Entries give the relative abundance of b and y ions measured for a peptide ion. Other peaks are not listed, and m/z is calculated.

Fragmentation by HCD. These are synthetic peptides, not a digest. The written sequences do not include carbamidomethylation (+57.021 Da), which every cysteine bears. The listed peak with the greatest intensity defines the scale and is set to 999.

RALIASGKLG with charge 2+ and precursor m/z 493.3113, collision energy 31
189.123=220 y2+, 317.218=60 y3+, 341.230=40 b3+, 374.240=30 y4+,
399.253=110 b8++, 454.314=150 b4+, 455.795=999 b9++, 461.272=30 y5+,
525.351=250 b5+, 532.309=20 y6+, 612.383=340 b6+, 669.404=749 b7+,
797.499=460 b8+

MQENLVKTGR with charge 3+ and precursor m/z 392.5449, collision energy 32
175.119=160 y1+, 231.145=40 y4++, 232.140=140 y2+, 260.106=80 b2+,
280.679=40 y5++, 333.188=569 y3+, 337.221=60 y6++, 389.149=20 b3+,
394.243=110 y7++, 422.223=20 b7++, 458.764=130 y8++, 461.283=999 y4+,
503.192=30 b4+, 522.793=60 y9++, 560.352=589 y5+, 616.276=30 b5+,
673.436=150 y6+, 787.478=190 y7+, 916.521=30 y8+

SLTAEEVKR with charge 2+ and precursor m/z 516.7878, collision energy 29
175.119=120 y1+, 201.123=380 b2+, 302.171=110 b3+, 303.214=40 y2+,
330.687=30 y5++, 366.206=100 y6++, 402.282=70 y3+, 416.730=659 y7++,
473.272=90 y8++, 531.325=190 y4+, 660.367=340 y5+, 731.405=440 y6+,
832.452=999 y7+

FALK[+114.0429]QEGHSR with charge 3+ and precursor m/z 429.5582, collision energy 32
175.119=120 y1+, 200.109=70 y3++, 219.113=370 b2+, 228.619=50 y4++,
262.151=230 y2+, 357.170=40 y6++, 399.210=170 y3+, 456.231=509 y4+,
478.239=519 y7++, 534.781=240 y8++, 570.299=150 y9++, 585.274=589 y5+,
713.333=999 y6+, 955.470=240 y7+

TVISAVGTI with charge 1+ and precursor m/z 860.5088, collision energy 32
132.102=86 y1+, 201.123=999 b2+, 233.150=148 y2+, 314.207=456 b3+,
401.239=173 b4+, 472.277=382 b5+, 571.345=123 b6+